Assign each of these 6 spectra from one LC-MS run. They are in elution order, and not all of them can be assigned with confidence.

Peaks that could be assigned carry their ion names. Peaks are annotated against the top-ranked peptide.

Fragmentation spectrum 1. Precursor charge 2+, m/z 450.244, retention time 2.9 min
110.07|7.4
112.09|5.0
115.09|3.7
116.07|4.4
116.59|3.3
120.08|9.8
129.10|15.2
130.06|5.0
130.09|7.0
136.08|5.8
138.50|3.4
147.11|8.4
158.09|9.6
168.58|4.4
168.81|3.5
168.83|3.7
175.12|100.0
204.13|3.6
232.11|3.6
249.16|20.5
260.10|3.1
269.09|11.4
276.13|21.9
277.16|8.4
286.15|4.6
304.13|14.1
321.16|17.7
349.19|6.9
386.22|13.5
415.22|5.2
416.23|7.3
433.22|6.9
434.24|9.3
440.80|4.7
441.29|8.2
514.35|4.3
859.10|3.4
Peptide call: unassigned

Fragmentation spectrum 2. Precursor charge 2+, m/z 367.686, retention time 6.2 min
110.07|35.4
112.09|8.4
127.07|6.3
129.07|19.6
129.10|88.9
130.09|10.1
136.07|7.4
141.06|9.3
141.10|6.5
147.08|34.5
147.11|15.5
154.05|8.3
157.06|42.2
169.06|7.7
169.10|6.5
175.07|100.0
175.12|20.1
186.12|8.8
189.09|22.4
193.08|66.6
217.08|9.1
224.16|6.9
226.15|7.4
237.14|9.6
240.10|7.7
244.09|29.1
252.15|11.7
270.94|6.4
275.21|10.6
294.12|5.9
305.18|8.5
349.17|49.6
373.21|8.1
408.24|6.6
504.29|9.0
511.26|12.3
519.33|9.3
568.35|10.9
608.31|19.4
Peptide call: no peptide assigned

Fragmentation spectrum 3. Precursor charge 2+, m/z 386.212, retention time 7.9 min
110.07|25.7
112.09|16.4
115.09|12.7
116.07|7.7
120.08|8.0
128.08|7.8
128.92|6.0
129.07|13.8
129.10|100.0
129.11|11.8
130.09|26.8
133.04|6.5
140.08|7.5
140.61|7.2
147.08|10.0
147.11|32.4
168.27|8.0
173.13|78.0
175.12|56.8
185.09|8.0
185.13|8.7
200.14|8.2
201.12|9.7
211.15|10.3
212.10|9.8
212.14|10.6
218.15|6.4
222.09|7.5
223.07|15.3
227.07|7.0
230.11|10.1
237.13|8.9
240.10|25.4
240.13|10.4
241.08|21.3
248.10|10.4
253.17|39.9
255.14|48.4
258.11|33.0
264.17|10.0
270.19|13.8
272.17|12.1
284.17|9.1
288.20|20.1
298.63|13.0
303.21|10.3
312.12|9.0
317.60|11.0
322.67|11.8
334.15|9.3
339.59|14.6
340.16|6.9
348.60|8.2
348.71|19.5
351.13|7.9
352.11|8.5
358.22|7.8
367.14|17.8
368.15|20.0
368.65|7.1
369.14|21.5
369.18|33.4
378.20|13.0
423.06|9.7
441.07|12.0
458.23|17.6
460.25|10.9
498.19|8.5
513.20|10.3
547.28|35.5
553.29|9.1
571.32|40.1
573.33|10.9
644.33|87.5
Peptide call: unassigned

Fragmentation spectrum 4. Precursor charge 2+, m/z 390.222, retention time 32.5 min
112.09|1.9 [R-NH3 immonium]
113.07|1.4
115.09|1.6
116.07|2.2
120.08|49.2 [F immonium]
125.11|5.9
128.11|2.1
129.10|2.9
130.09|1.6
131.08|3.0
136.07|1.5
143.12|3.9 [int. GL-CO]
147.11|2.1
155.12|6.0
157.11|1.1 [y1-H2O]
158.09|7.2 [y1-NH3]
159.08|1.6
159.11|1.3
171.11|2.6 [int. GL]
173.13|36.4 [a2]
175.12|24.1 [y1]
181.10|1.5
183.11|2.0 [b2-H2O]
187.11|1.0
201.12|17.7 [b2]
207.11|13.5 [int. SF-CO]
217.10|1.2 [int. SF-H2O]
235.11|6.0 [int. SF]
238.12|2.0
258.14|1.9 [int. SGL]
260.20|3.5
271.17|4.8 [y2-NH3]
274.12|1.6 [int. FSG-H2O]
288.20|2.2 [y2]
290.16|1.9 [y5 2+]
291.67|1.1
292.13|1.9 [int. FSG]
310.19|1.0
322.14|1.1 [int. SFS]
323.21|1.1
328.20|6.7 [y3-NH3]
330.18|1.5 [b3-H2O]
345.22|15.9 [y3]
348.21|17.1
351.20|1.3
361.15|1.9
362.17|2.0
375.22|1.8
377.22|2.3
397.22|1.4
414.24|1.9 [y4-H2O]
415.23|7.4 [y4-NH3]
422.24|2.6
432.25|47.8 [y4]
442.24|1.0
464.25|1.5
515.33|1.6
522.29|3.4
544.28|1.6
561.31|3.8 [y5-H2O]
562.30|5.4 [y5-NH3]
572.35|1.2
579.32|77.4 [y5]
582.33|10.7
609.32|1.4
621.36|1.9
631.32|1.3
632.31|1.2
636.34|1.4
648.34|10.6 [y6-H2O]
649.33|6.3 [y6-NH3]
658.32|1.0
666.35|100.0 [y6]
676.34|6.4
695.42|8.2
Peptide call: LSFSGLR (confidence 98%)
Formula: C35H58N10O10

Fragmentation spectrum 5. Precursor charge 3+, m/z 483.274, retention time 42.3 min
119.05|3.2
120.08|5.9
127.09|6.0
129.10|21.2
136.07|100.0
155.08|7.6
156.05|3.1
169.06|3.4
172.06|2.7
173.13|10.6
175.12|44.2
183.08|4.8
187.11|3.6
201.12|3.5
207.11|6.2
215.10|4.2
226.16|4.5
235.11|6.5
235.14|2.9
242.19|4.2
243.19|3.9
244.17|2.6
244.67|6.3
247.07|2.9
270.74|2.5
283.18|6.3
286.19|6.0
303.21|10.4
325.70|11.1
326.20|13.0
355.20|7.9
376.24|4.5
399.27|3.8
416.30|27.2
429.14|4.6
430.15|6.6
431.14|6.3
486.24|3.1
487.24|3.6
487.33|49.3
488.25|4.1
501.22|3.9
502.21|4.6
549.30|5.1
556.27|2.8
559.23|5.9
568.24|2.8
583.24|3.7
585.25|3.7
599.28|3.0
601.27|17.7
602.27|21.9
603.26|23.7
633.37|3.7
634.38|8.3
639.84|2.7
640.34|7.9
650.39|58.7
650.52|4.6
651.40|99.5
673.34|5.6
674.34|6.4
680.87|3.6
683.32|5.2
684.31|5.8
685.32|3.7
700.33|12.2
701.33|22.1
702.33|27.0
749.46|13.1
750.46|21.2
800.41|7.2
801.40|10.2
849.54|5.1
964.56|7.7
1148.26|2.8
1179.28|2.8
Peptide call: unassigned

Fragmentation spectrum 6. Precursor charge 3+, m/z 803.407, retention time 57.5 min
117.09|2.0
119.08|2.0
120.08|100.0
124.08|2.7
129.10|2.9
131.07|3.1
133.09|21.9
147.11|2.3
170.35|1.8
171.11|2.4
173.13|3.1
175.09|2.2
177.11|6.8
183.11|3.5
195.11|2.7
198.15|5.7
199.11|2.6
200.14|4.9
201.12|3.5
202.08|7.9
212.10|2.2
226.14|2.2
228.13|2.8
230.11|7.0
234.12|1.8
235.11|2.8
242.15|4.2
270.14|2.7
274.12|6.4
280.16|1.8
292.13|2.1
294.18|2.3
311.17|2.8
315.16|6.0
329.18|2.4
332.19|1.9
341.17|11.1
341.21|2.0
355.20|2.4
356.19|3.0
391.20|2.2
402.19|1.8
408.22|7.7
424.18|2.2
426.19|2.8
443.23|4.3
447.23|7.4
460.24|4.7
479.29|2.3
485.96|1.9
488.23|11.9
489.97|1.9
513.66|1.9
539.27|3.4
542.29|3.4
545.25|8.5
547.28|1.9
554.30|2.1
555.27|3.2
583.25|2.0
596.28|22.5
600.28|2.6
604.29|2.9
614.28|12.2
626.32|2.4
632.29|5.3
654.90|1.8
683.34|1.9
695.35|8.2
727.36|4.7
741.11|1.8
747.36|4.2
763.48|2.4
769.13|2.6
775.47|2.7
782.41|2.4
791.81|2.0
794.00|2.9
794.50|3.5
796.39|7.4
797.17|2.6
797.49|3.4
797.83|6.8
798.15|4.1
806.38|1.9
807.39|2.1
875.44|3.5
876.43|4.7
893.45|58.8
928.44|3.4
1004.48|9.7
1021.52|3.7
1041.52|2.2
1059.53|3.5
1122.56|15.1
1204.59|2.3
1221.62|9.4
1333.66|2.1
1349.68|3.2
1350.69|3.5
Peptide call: not identified

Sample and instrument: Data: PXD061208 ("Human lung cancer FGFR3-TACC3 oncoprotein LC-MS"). The sample under study is from Homo sapiens. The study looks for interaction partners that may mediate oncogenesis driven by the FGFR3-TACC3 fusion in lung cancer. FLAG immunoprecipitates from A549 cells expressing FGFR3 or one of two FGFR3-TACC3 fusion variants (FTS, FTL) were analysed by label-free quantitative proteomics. RIPA lysis, anti-FLAG M2 bead immunoprecipitation, FASP trypsin digestion; nanoLC (C18, 60 min gradient) on Orbitrap Exploris 480 with FAIMS (-40/-60 V), DDA HCD, label-free. Conditions of this sample: strain: A549; material: cell lysate immunoprecipitate; extract: anti-FLAG immunoprecipitation. Protein digestion was performed with trypsin. Instrument and fragmentation method: Orbitrap Exploris 480, HCD.